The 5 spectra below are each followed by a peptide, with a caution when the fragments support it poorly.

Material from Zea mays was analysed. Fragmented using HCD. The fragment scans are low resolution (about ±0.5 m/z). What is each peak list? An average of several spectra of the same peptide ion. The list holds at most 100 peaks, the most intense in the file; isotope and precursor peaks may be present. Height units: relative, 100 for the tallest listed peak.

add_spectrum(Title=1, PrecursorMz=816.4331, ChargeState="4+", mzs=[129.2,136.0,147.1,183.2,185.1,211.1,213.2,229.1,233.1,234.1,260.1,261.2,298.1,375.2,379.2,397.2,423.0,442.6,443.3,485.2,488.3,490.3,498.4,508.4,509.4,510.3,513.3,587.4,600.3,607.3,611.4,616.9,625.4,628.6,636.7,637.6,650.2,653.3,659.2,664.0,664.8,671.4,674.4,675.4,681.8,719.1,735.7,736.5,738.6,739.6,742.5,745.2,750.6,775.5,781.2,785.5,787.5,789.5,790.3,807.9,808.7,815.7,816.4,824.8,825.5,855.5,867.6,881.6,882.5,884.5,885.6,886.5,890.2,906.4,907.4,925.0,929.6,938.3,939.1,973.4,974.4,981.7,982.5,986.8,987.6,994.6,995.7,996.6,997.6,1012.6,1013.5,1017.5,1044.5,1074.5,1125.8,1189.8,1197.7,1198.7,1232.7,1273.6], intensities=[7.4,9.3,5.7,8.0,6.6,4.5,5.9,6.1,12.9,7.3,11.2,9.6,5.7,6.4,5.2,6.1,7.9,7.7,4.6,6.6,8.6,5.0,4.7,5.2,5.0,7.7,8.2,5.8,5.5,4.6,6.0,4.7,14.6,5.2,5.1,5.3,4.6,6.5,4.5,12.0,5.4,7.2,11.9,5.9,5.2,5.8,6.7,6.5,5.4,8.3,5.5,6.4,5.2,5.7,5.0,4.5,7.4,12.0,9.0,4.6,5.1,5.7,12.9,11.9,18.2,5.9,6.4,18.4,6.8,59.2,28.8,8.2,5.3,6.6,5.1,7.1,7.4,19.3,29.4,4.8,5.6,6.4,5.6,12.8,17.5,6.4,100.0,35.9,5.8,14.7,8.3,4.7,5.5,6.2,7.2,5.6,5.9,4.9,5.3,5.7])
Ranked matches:
* LVYHSATSSAGPLHGVALN[Deamidated]NPYQPLSVIDLK (uncertain)
* LVYHSATSSAGPLHGVALNN[Deamidated]PYQPLSVIDLK (uncertain)
* LVYHSATSSAGPLHGVALNNPYQ[Deamidated]PLSVIDLK (outside chance)
Localization is not certain.
Explained peaks for the leading candidate: y1 +K (147.1), y2 +L (260.1), y3 +D (375.2), y4 +I (488.3), y5 +V (587.4), y6 +S (674.4), y7 +L (787.5), y8 +P (884.5), y9 +Q (1012.6), b2 +LV (213.2), b4 +YH (513.3), b5 +S (600.3), b6 +A (671.4), b10 (1017.5), b11 +G (1074.5), b16^2 (789.5), b18^2 +AL (881.6), b19^2 +N[Deamidated] (939.1), b20^2 +N (995.7), y9-H2O (994.6), imm(Y) (136.0), y6+i (675.4), y8+i (885.6), y9+i (1013.5)

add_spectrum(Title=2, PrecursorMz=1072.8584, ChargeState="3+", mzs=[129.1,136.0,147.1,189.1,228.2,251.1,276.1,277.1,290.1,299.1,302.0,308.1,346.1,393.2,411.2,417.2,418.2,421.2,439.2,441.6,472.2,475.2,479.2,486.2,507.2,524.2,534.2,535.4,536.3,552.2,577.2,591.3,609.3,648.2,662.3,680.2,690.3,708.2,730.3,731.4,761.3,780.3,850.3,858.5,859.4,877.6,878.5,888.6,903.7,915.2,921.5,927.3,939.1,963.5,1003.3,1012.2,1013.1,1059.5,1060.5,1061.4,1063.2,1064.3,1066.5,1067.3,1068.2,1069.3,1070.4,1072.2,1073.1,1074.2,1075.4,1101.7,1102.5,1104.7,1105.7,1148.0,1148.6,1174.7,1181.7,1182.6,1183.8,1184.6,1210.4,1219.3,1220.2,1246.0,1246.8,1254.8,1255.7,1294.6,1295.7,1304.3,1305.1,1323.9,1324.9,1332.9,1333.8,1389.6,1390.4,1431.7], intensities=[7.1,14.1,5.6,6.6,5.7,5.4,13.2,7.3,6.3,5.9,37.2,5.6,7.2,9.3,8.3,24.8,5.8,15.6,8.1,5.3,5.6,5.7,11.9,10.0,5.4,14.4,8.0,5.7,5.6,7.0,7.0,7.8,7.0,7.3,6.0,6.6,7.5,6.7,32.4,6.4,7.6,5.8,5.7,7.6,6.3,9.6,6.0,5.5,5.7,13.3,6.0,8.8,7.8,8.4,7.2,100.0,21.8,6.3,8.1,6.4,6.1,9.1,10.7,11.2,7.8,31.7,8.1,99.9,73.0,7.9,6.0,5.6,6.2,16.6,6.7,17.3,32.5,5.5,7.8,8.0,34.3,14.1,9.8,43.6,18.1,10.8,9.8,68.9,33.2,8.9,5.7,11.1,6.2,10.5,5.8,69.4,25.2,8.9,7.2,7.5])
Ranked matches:
* MGSYLGVAAASAN[Deamidated]PPHFIHLC[Carbamidomethyl]YKPTDGNVK (secure)
Formula: C144H218N38O42S2; Calculated monoisotopic mass: 3215.5532 Da
Explained peaks: y1 +K (147.1), y4 +GNV (417.2), y7 +PTD (730.3), y8 +K (858.5), y10 +C[Carbamidomethyl]Y (1181.7), y11 +L (1294.6), y12 +H (1431.7), y15^2 +HFI (915.2), y16^2 +P (963.5), y17^2 +P (1012.2), y18^2 +N[Deamidated] (1069.3), y20^2 +SA (1148.6), y21^2 +A (1183.8), y22^2 +A (1219.3), y23^2 +A (1254.8), y25^2 +GV (1332.9), y26^2 +L (1389.6), b2 +MG (189.1), b3 +S (276.1), b4 +Y (439.2), b5 +L (552.2), b6 +G (609.3), b7 +V (708.2), b9 +AA (850.3), b10 +A (921.5), y1-H2O (129.1), y2-H2O (228.2), y18-H2O^2 (1060.5), b4-H2O (421.2), b5-H2O (534.2), b7-H2O (690.3), b8-H2O (761.3), a4 (411.2), a5 (524.2), imm(Y) (136.0), y4+i (418.2), y7+i (731.4), y11+i (1295.7)

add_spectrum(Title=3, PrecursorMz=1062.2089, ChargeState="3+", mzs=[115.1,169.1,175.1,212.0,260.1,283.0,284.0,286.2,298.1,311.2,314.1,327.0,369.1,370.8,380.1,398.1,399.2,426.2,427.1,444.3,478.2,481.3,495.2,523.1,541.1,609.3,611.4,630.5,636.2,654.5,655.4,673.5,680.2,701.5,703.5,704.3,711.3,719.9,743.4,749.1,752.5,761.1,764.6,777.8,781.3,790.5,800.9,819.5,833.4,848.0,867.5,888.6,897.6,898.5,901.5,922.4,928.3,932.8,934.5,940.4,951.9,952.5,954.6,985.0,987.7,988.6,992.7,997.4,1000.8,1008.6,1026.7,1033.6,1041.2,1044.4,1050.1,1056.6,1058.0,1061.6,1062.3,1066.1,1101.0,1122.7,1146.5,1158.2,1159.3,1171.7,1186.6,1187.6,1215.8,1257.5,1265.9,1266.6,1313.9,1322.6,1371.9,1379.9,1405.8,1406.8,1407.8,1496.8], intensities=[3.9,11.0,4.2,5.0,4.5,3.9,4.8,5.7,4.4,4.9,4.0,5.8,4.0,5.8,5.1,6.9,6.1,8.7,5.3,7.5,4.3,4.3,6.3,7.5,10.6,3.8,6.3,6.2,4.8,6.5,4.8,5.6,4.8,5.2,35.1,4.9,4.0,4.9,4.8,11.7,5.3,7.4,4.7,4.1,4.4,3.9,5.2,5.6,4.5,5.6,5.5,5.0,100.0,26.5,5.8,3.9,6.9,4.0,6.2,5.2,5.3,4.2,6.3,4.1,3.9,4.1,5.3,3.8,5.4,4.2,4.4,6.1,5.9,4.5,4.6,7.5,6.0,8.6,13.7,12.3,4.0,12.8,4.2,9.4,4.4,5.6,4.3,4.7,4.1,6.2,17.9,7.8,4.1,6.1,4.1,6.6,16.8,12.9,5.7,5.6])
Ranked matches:
* N[Deamidated]GGPVDITNALNN[Deamidated]GLLVDPHDQNAIADALLK (favoured)
* N[Deamidated]GGPVDITNALN[Deamidated]NGLLVDPHDQNAIADALLK (outside chance)
* N[Deamidated]GGPVDITN[Deamidated]ALNNGLLVDPHDQNAIADALLK (outside chance)
Localization is not certain.
Protein match: Sucrose-phosphate synthase (SPS, P31927)
Explained peaks for the leading candidate: y2 +LK (260.1), y4 +AL (444.3), y6 +AD (630.5), y7 +I (743.4), y10 +QNA (1056.6), y11 +D (1171.7), y13 +PH (1405.8), y13^2 (703.5), y21^3 (749.1), y23^2 +NA (1215.8), y24^2 +T (1265.9), b4 (327.0), b5 +V (426.2), b6 +D (541.1), b10 (940.4), b3-H2O (212.0), b10-H2O (922.4)

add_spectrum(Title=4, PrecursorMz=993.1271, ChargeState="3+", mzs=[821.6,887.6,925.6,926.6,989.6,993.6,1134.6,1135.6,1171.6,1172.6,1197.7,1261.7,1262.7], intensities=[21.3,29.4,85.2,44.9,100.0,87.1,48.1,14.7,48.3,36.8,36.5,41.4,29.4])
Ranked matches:
* MVALFDHEEVGSDSAQGAGSPAM[Oxidation]LDALSR (uncertain)
Explained peaks: y7 (821.6), y9 +PA (989.6), y13 (1261.7), b10 (1171.6), b17^2 (887.6), b10+i (1172.6), y13+i (1262.7)

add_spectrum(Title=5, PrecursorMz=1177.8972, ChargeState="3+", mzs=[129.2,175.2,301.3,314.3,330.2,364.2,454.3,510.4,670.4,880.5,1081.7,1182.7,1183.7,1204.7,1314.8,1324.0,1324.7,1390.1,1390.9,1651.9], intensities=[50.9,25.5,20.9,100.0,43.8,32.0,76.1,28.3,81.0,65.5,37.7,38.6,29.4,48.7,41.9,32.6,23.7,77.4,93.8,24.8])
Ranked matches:
* LEAAFSAPVLEAYAM[Oxidation]TEASHLMTSNPLPEDGPR (outside chance)
* LEAAFSAPVLEAYAMTEASHLM[Oxidation]TSNPLPEDGPR (outside chance)
Localization is not certain.
Explained peaks for the leading candidate: y1 +R (175.2), y6 (670.4), y8 +PL (880.5), y10 +SN (1081.7), y11 +T (1182.7), y24^2 (1324.0), b3 +LEA (314.3), y24-H2O^2 (1314.8), b6-H2O^2 (301.3), y11+i (1183.7)